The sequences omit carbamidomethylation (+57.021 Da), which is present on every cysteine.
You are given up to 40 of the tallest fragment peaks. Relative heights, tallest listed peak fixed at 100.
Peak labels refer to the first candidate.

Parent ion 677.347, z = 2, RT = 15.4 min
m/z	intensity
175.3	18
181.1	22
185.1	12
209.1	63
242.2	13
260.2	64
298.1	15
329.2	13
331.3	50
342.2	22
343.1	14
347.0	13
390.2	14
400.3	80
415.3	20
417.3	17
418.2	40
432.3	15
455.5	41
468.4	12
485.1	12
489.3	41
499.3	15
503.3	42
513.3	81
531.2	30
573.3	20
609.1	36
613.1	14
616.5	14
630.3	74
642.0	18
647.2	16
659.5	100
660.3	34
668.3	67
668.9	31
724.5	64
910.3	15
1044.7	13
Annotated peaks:
mz,ion
175.3,y1
331.3,y2
573.3,y4
630.3,y5
1044.7,y9
209.1,b2
724.5,b7
910.3,b9
181.1,a2
609.1,y11^2 or b6
668.3,precursor-H2O^2
Possible peptides:
* HATGIEDGELRR [0.99]
Chemical formula: C55H92N20O20; Intensity explained: 34%; Protein match: Cullin-4B (Cul4b, A2A432); Location: 826-837

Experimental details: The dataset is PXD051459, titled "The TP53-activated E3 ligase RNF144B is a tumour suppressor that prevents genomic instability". The sample analysed here came from Mus musculus. The sample: material: oncogene-expressing (E1A, HRas G12V) mouse embryonic fibroblasts; genotype: control shRNA (Renilla); medium: DMEM with 10% FBS. The proteins had been digested by trypsin. The fragmentation method was HCD, and the measurements were made on Orbitrap Eclipse. Low-resolution MS/MS; allow 0.5 m/z on fragment masses.